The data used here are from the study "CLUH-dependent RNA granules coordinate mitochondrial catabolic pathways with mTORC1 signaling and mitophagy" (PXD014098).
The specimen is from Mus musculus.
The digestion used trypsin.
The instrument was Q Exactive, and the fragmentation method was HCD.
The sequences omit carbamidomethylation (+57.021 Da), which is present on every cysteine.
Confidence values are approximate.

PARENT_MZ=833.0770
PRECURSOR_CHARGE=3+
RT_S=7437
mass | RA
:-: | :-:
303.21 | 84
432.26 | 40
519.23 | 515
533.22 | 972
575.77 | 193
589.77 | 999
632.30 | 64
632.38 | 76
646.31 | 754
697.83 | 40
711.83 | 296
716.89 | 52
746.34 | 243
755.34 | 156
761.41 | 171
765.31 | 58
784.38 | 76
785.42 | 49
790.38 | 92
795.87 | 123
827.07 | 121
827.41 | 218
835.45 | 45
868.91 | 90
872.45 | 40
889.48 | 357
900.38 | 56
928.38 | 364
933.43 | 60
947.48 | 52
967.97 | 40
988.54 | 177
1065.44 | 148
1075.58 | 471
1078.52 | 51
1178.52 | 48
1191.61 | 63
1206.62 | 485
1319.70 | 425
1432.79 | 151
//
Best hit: YERDSNYHLLMSVQESLERK
Match probability: 0.99
Alternative assignments: none
Molecular formula: C107H169N31O36S; Calculated monoisotopic mass: 2496.2067 Da; Explained intensity: 86%; Bonds covered: 12 of 19; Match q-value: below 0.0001; Organism: Mus musculus; Precursor neutral mass: 2496.209 Da; Residues whose order the peaks leave open: Y1-N6, S16-L17, R19-K20
Peak annotations:
- 303.21: y2
- 432.26: y3
- 533.22: b8++
- 589.77: b9++
- 632.38: y5
- 646.31: b10++
- 711.83: b11++
- 716.89: y12++
- 746.34: b12-H2O++
- 755.34: b12++
- 761.41: y6
- 765.31: b6
- 785.42: y13++
- 795.87: b13-H2O++
- 827.07: p-H2O+++
- 827.41: p-NH3+++
- 868.91: b14++
- 872.45: y7-NH3
- 889.48: y7
- 900.38: a7
- 928.38: b7
- 933.43: b15++
- 988.54: y8
- 1065.44: b8
- 1075.58: y9
- 1178.52: b9
- 1206.62: y10
- 1319.70: y11
- 1432.79: y12